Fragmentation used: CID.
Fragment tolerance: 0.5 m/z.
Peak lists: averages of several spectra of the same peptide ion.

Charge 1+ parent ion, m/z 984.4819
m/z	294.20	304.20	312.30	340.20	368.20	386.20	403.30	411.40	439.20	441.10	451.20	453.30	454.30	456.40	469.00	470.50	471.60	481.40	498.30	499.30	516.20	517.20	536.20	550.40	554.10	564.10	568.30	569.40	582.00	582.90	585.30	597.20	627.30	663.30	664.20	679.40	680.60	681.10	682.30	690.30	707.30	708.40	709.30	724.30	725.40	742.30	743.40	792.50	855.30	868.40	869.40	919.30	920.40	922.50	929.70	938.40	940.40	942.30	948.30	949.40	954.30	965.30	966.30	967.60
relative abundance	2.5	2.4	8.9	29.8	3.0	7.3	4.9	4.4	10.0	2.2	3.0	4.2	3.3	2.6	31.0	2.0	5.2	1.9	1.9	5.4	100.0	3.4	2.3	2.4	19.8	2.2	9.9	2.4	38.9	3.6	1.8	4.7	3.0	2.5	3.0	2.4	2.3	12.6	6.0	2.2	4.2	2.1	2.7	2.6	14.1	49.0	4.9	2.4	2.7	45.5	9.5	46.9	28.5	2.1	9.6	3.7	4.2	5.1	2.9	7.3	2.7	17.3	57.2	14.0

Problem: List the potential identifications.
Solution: Q[-17.0265]MPEIVER
Confidence: almost certain

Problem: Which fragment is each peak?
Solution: 340.20: b3; 469.00: b4; 516.20: y4; 517.20: y4 13C; 554.10: a5; 582.00: b5; 582.90: b5 13C; 681.10: b6; 742.30: y6; 743.40: y6 13C; 966.30: p-H2O

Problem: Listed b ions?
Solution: b3, b4, b5 and b6.